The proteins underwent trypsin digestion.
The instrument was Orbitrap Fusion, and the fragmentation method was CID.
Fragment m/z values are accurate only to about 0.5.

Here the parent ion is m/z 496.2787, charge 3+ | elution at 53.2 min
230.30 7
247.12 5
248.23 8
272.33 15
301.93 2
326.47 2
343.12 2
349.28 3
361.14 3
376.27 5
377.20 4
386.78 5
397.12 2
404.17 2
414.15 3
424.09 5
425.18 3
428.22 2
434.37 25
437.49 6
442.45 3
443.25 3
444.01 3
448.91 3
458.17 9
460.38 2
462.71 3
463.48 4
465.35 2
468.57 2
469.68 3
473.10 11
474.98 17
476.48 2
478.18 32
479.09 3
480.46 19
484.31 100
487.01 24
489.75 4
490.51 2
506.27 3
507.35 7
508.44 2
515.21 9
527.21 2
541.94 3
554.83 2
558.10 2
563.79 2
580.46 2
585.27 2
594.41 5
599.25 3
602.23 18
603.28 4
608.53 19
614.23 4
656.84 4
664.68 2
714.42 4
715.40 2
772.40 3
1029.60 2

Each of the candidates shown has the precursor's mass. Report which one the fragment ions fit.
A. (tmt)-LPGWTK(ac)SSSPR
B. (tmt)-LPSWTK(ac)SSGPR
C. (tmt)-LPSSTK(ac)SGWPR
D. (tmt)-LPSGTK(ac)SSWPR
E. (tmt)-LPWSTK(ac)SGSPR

C, which is (tmt)-LPSSTK(ac)SGWPR. Matching b and y ions: 5 for A, 6 for B, 18 for C, 10 for D and 4 for E.

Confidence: almost certain, 99%
Interpreted peaks: 272.33: y2; 343.12: b1; 386.78: y6 2+; 434.37: b6-H2O 2+; 458.17: y3; 478.18: b7-H2O 2+ or b7-NH3 2+; 480.46: y8 2+; 487.01: b7 2+; 515.21: y4 or b8 2+; 527.21: b3; 602.23: y5; 603.28: y5 isotope; 608.53: b9 2+; 614.23: b4; 656.84: b10 2+; 772.40: y6; 1029.60: b8